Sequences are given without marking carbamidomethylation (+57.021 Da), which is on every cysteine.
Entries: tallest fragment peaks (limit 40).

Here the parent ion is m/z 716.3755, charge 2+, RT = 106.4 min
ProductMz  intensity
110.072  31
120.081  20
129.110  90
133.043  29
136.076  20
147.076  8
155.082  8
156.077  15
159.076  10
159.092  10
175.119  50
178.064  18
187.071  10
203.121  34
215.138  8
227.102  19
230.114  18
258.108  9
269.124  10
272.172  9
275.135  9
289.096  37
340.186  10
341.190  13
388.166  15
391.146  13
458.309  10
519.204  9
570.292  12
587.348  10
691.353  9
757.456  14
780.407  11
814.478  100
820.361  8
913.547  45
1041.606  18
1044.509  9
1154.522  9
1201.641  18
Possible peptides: {"MVCQVGGIEALVR": "almost certain, 99%"}
Modified residues: only the fixed ones; Intensity explained: 45%; Cleavages seen: 8 of 12; Precursor neutral mass: 1430.736 Da; Cleavage: one end was not made by the enzyme; Residues whose order the peaks leave open: M1-V2, G7-I8, A10-V12
Explained peaks: 133.043: imm. C(cam), 175.119: y1, 203.121: a2, 388.166: VCQ internal, 391.146: b3, 458.309: y4, 519.204: b4, 587.348: y5, 757.456: y7, 814.478: y8, 913.547: y9, 1041.606: y10, 1201.641: y11

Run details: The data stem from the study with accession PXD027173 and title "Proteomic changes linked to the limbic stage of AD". organism=Homo sapiens. Sample details: material: brain tissue, entorhinal cortex; clinical group: Alzheimer's disease (Braak stage III-IV); extract: NAS-d3 chemical acetylation, unenriched peptides (global proteome and acetylome). Proteolysis: trypsin. MS/MS on Q Exactive HF, fragmentation by HCD.